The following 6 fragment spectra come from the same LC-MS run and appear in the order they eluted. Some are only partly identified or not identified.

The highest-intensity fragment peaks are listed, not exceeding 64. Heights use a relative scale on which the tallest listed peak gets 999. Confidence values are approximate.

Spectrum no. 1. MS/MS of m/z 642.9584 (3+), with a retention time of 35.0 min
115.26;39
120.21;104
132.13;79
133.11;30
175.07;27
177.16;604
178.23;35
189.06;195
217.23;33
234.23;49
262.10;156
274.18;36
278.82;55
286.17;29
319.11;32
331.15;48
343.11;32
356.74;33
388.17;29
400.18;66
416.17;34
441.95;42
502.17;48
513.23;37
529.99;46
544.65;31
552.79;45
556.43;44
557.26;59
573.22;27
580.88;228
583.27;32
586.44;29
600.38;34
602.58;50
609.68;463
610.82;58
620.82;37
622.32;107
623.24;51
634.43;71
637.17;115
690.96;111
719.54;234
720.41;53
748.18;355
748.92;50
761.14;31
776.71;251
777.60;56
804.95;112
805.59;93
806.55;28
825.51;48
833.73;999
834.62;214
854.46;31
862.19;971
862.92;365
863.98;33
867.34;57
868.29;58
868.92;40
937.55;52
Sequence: (+57.02)-FGGGGGGYGGGGGGGFDRGPAR (leaning)
Marked peaks:
115.26;39 [n/a]
120.21;104 [F immonium]
132.13;79 [n/a]
133.11;30 [n/a]
175.07;27 [y1]
177.16;604 [a1]
178.23;35 [n/a]
189.06;195 [n/a]
217.23;33 [n/a]
234.23;49 [n/a]
262.10;156 [b2]
274.18;36 [n/a]
278.82;55 [n/a]
286.17;29 [n/a]
319.11;32 [b3]
331.15;48 [n/a]
343.11;32 [y3]
356.74;33 [n/a]
388.17;29 [n/a]
400.18;66 [y4]
416.17;34 [n/a]
441.95;42 [n/a]
502.17;48 [n/a]
513.23;37 [n/a]
529.99;46 [n/a]
544.65;31 [n/a]
552.79;45 [n/a]
556.43;44 [y5]
557.26;59 [n/a]
573.22;27 [n/a]
580.88;228 [y13 2+]
583.27;32 [n/a]
586.44;29 [n/a]
600.38;34 [n/a]
602.58;50 [n/a]
609.68;463 [y14 2+]
610.82;58 [n/a]
620.82;37 [n/a]
622.32;107 [n/a]
623.24;51 [n/a]
634.43;71 [n/a]
637.17;115 [prec-H2O 3+]
690.96;111 [y15 2+]
719.54;234 [y16 2+]
720.41;53 [n/a]
748.18;355 [y17 2+]
748.92;50 [n/a]
761.14;31 [n/a]
776.71;251 [y18 2+]
777.60;56 [n/a]
804.95;112 [y19 2+]
805.59;93 [n/a]
806.55;28 [n/a]
825.51;48 [n/a]
833.73;999 [y20 2+]
834.62;214 [n/a]
854.46;31 [n/a]
862.19;971 [y21 2+]
862.92;365 [n/a]
863.98;33 [n/a]
867.34;57 [n/a]
868.29;58 [n/a]
868.92;40 [n/a]
937.55;52 [n/a]

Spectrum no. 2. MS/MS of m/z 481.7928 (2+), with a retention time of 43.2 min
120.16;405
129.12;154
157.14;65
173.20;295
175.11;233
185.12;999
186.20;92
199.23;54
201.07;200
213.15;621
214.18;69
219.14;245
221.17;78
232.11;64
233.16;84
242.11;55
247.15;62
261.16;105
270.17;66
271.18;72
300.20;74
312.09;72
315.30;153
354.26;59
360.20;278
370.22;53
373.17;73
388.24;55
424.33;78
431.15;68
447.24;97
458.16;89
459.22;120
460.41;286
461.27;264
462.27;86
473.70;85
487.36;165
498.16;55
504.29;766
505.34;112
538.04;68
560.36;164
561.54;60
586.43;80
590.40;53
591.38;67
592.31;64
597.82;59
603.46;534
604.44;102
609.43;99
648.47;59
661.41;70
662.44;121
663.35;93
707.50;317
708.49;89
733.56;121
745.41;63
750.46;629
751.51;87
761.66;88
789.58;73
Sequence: VLFVGTK(+43.01)R (fairly confident)
Marked peaks:
120.16;405 [F immonium]
129.12;154 [n/a]
157.14;65 [y1-H2O]
173.20;295 [n/a]
175.11;233 [y1]
185.12;999 [a2]
186.20;92 [n/a]
199.23;54 [n/a]
201.07;200 [n/a]
213.15;621 [b2]
214.18;69 [n/a]
219.14;245 [n/a]
221.17;78 [n/a]
232.11;64 [n/a]
233.16;84 [n/a]
242.11;55 [n/a]
247.15;62 [n/a]
261.16;105 [n/a]
270.17;66 [n/a]
271.18;72 [n/a]
300.20;74 [n/a]
312.09;72 [n/a]
315.30;153 [n/a]
354.26;59 [n/a]
360.20;278 [b3]
370.22;53 [n/a]
373.17;73 [n/a]
388.24;55 [n/a]
424.33;78 [n/a]
431.15;68 [n/a]
447.24;97 [y3]
458.16;89 [n/a]
459.22;120 [b4]
460.41;286 [n/a]
461.27;264 [n/a]
462.27;86 [n/a]
473.70;85 [n/a]
487.36;165 [n/a]
498.16;55 [n/a]
504.29;766 [y4]
505.34;112 [y4 13C]
538.04;68 [n/a]
560.36;164 [n/a]
561.54;60 [n/a]
586.43;80 [n/a]
590.40;53 [n/a]
591.38;67 [n/a]
592.31;64 [n/a]
597.82;59 [n/a]
603.46;534 [y5]
604.44;102 [y5 13C]
609.43;99 [n/a]
648.47;59 [n/a]
661.41;70 [n/a]
662.44;121 [n/a]
663.35;93 [n/a]
707.50;317 [n/a]
708.49;89 [n/a]
733.56;121 [n/a]
745.41;63 [n/a]
750.46;629 [y6]
751.51;87 [y6 13C]
761.66;88 [n/a]
789.58;73 [n/a]

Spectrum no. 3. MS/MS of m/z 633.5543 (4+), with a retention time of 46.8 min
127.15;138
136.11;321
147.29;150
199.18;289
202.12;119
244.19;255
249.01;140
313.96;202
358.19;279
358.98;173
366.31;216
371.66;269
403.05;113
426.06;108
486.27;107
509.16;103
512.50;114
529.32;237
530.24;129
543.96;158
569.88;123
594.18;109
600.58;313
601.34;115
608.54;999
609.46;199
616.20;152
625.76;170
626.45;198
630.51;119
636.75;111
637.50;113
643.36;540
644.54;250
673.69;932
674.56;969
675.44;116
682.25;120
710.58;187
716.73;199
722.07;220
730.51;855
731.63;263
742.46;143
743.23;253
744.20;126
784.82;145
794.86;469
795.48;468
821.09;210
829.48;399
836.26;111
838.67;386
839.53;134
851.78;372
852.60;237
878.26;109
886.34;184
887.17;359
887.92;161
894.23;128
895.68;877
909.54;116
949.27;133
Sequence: TREGNDLYHEMIESNVNK(+43.01)NPK (fairly confident)
Marked peaks:
127.15;138 [n/a]
136.11;321 [Y immonium]
147.29;150 [n/a]
199.18;289 [n/a]
202.12;119 [n/a]
244.19;255 [y2]
249.01;140 [n/a]
313.96;202 [n/a]
358.19;279 [y3]
358.98;173 [n/a]
366.31;216 [n/a]
371.66;269 [n/a]
403.05;113 [n/a]
426.06;108 [n/a]
486.27;107 [n/a]
509.16;103 [n/a]
512.50;114 [n/a]
529.32;237 [y4]
530.24;129 [n/a]
543.96;158 [b9 2+]
569.88;123 [n/a]
594.18;109 [n/a]
600.58;313 [n/a]
601.34;115 [n/a]
608.54;999 [b10 2+]
609.46;199 [n/a]
616.20;152 [n/a]
625.76;170 [n/a]
626.45;198 [n/a]
630.51;119 [n/a]
636.75;111 [n/a]
637.50;113 [n/a]
643.36;540 [y5]
644.54;250 [y5 13C]
673.69;932 [b11 2+]
674.56;969 [n/a]
675.44;116 [n/a]
682.25;120 [n/a]
710.58;187 [n/a]
716.73;199 [n/a]
722.07;220 [n/a]
730.51;855 [b12 2+]
731.63;263 [n/a]
742.46;143 [y6]
743.23;253 [n/a]
744.20;126 [n/a]
784.82;145 [n/a]
794.86;469 [b13 2+]
795.48;468 [n/a]
821.09;210 [n/a]
829.48;399 [b14-H2O 2+]
836.26;111 [n/a]
838.67;386 [b14 2+]
839.53;134 [n/a]
851.78;372 [n/a]
852.60;237 [n/a]
878.26;109 [n/a]
886.34;184 [n/a]
887.17;359 [n/a]
887.92;161 [n/a]
894.23;128 [n/a]
895.68;877 [b15 2+]
909.54;116 [n/a]
949.27;133 [n/a]

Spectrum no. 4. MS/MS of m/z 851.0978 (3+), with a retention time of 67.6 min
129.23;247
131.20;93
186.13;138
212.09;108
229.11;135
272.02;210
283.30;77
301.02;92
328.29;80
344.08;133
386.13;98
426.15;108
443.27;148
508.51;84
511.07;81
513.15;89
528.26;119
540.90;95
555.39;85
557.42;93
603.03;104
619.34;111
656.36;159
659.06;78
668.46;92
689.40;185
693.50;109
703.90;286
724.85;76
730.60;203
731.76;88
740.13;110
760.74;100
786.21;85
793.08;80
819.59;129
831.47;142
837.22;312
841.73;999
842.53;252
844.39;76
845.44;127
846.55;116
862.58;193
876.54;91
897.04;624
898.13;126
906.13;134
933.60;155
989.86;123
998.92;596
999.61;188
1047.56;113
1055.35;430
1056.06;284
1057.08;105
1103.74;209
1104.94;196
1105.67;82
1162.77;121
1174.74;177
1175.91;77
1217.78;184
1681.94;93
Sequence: (+43.01)-GKDVLWQPGTDHAGIATQMVVER (tentative) or GK(+43.01)DVLWQPGTDHAGIATQMVVER (doubtful)
Marked peaks for the leading candidate:
129.23;247 [n/a]
131.20;93 [n/a]
186.13;138 [n/a]
212.09;108 [n/a]
229.11;135 [b2]
272.02;210 [n/a]
283.30;77 [n/a]
301.02;92 [n/a]
328.29;80 [n/a]
344.08;133 [n/a]
386.13;98 [n/a]
426.15;108 [n/a]
443.27;148 [b4]
508.51;84 [n/a]
511.07;81 [n/a]
513.15;89 [b9 2+]
528.26;119 [n/a]
540.90;95 [n/a]
555.39;85 [n/a]
557.42;93 [n/a]
603.03;104 [n/a]
619.34;111 [n/a]
656.36;159 [y12 2+]
659.06;78 [n/a]
668.46;92 [n/a]
689.40;185 [b12 2+]
693.50;109 [n/a]
703.90;286 [y19 3+]
724.85;76 [b13 2+]
730.60;203 [n/a]
731.76;88 [n/a]
740.13;110 [n/a]
760.74;100 [n/a]
786.21;85 [n/a]
793.08;80 [y15 2+]
819.59;129 [n/a]
831.47;142 [n/a]
837.22;312 [n/a]
841.73;999 [y16 2+]
842.53;252 [n/a]
844.39;76 [y7-H2O]
845.44;127 [n/a]
846.55;116 [n/a]
862.58;193 [y7]
876.54;91 [n/a]
897.04;624 [n/a]
898.13;126 [n/a]
906.13;134 [n/a]
933.60;155 [y8]
989.86;123 [n/a]
998.92;596 [y18 2+]
999.61;188 [n/a]
1047.56;113 [n/a]
1055.35;430 [y19 2+]
1056.06;284 [n/a]
1057.08;105 [n/a]
1103.74;209 [y10]
1104.94;196 [n/a]
1105.67;82 [n/a]
1162.77;121 [n/a]
1174.74;177 [y11]
1175.91;77 [y11 13C]
1217.78;184 [n/a]
1681.94;93 [y16]

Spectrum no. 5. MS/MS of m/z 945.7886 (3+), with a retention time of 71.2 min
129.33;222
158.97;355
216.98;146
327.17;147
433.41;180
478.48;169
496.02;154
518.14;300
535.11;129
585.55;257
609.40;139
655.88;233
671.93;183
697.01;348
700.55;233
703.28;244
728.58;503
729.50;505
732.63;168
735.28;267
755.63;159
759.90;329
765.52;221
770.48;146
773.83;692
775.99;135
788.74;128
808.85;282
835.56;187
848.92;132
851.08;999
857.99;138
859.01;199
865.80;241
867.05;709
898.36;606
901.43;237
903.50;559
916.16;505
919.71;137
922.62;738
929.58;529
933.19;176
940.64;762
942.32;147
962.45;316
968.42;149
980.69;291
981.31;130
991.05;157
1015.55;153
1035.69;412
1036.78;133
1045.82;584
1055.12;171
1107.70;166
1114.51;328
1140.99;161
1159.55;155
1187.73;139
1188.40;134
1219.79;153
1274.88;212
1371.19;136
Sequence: unknown

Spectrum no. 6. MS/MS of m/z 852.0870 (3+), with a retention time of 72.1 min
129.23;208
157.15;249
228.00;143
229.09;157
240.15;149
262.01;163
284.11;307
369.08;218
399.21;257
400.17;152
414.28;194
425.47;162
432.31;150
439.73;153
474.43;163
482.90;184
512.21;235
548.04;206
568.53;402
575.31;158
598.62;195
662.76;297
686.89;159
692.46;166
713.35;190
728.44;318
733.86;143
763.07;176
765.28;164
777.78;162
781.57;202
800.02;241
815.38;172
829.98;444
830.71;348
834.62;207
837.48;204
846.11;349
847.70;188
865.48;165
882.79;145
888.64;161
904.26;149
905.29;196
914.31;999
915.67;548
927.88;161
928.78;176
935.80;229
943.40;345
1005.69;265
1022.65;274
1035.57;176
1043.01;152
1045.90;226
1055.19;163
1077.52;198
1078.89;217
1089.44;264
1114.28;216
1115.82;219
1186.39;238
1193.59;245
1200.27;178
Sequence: PADDLTDPAPAASFAHLDATTTLSR (leaning)
Marked peaks:
129.23;208 [n/a]
157.15;249 [y1-H2O]
228.00;143 [n/a]
229.09;157 [n/a]
240.15;149 [n/a]
262.01;163 [y2]
284.11;307 [b3]
369.08;218 [n/a]
399.21;257 [b4]
400.17;152 [n/a]
414.28;194 [n/a]
425.47;162 [n/a]
432.31;150 [n/a]
439.73;153 [n/a]
474.43;163 [n/a]
482.90;184 [n/a]
512.21;235 [b5]
548.04;206 [n/a]
568.53;402 [b12 2+]
575.31;158 [n/a]
598.62;195 [n/a]
662.76;297 [n/a]
686.89;159 [n/a]
692.46;166 [n/a]
713.35;190 [n/a]
728.44;318 [b7]
733.86;143 [n/a]
763.07;176 [n/a]
765.28;164 [n/a]
777.78;162 [n/a]
781.57;202 [y15 2+]
800.02;241 [n/a]
815.38;172 [n/a]
829.98;444 [y16 2+]
830.71;348 [n/a]
834.62;207 [n/a]
837.48;204 [n/a]
846.11;349 [n/a]
847.70;188 [n/a]
865.48;165 [y17 2+]
882.79;145 [n/a]
888.64;161 [n/a]
904.26;149 [n/a]
905.29;196 [n/a]
914.31;999 [y18 2+]
915.67;548 [n/a]
927.88;161 [n/a]
928.78;176 [n/a]
935.80;229 [n/a]
943.40;345 [n/a]
1005.69;265 [n/a]
1022.65;274 [n/a]
1035.57;176 [n/a]
1043.01;152 [n/a]
1045.90;226 [n/a]
1055.19;163 [n/a]
1077.52;198 [n/a]
1078.89;217 [y21 2+]
1089.44;264 [n/a]
1114.28;216 [n/a]
1115.82;219 [n/a]
1186.39;238 [n/a]
1193.59;245 [y23 2+]
1200.27;178 [n/a]

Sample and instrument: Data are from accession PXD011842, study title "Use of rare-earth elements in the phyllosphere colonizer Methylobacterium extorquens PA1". The sample was taken from Methylorubrum extorquens PA1. Experimental condition: strain: PA1; material: bacterial cells. The digesting enzyme was trypsin. MS2 spectra: HCD, acquired on Orbitrap Fusion. Fragments were measured at unit resolution, so match them within 0.5 m/z.